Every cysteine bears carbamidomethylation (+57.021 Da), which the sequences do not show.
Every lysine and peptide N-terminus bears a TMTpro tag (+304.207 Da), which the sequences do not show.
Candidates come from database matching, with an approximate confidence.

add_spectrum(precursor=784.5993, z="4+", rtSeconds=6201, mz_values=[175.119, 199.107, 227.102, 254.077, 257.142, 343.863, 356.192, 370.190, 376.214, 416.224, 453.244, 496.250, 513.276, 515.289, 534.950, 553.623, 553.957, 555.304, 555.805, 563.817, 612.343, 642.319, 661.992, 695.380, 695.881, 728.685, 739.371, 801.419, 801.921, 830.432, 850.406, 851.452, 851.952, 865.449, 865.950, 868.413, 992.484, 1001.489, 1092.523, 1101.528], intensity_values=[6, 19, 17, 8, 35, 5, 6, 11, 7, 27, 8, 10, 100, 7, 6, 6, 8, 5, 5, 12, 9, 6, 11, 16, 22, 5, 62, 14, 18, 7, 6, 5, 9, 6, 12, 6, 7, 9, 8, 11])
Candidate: RREEGPPPPS[+79.9663]PDGASS[+79.9663]DAEPEPPSGR (55%) / RREEGPPPPS[+79.9663]PDGAS[+79.9663]SDAEPEPPSGR (45%)
Positional isomers that this scan does not fully resolve.
Organism: Homo sapiens
Observed mass: 3134.368 Da
Ion assignments under the best match: y1 (175.119); y4 (416.224); y5 (513.276); y5++ (257.142); y6 (642.319); y7 (739.371); y7++ (370.190); y8 (868.413); b6++ (515.289); b6+++ (343.863); b7++ (563.817); b7+++ (376.214); b8++ (612.343); b12++ (850.406); y5-NH3 (496.250); b7-NH3++ (555.304); b10-H3PO4++ (695.380); b12-H3PO4++ (801.419); b14-H3PO4++ (865.449); internal-EP-CO (199.107); internal-EP (227.102); b7-NH3++ 13C (555.805); b10-H3PO4++ 13C (695.881); b12-H3PO4++ 13C (801.921); b14-H3PO4++ 13C (865.950)

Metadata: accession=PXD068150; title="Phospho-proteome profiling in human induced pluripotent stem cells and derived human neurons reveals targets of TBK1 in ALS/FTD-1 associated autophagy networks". The sample under study is from Homo sapiens. Sample conditions: method: TMTpro 18-plex, Orbitrap HCD MS2. The enzyme used for digestion was trypsin. Fragmentation method: HCD.